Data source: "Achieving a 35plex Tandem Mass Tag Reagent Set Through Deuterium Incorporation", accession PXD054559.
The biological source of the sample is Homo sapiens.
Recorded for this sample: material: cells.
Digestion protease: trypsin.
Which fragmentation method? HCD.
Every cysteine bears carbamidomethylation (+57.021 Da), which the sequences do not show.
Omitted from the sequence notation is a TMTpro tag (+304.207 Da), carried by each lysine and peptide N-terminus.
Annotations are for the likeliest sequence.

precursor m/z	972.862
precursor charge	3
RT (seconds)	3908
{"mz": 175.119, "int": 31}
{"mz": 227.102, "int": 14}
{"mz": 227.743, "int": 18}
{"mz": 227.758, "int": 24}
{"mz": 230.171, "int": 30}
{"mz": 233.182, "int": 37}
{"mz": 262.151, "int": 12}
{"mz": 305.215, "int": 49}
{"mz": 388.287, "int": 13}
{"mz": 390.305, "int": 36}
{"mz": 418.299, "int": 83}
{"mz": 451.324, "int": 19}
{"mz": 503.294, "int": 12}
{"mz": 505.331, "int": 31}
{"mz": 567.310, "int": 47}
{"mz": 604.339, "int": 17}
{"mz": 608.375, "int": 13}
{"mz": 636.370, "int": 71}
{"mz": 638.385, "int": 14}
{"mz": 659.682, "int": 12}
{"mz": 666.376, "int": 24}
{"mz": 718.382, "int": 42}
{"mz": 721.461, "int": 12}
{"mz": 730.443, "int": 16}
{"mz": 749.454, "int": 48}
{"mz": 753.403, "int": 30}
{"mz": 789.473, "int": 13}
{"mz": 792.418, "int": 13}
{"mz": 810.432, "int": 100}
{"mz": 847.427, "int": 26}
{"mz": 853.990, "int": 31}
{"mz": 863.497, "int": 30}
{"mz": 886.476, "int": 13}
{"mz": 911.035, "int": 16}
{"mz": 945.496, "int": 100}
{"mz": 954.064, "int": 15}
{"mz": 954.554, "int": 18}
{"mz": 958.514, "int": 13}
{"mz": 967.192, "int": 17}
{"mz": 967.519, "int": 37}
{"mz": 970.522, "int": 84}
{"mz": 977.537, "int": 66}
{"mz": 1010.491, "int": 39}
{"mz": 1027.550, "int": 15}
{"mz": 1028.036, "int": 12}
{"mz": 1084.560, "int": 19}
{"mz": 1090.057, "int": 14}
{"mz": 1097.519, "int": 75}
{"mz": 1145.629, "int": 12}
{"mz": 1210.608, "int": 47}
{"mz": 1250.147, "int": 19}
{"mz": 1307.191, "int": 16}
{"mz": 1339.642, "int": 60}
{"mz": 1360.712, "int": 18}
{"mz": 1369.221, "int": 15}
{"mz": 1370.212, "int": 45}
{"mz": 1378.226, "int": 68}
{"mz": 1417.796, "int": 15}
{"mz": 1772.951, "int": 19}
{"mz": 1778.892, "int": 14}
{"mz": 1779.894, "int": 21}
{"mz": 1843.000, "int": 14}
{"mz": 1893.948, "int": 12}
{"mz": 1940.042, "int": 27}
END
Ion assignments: y14++ 970.522, b1+ 418.299, y9+ 1097.519, b3+ 636.370, b6+ 977.537, y11+ 1339.642, intact tag 305.215, b4+ 749.454, y10+ 1210.608, y6+ 718.382, y8+ 1010.491, parent-NH3+++ M+1 967.519, a1+ 390.305, b2+ 505.331, b10++ 853.990, y1+ 175.119, b5+ 863.497, y14+ 1940.042, y7+ 847.427, y16++ 1084.560, y19++ 1250.147, y5+ 604.339, parent-NH3+++ 967.192, PAKE internal 730.443, y15++ 1027.550, y13+ 1843.000, y12++ 886.476, a3+ 608.375, b9++ 789.473, y4+ 503.294, a4+ 721.461, b8+ 1145.629, y2+ 262.151
Leading candidate: ISMINNPAKEISYENTQISR
Confidence in the match: confident, 99%
Formula: C114[13C]14H212N30[15N]4O40S
Calculated mass: 2915.5672 Da
Bond coverage: 18 of 19
Precursor neutral mass: 2915.564 Da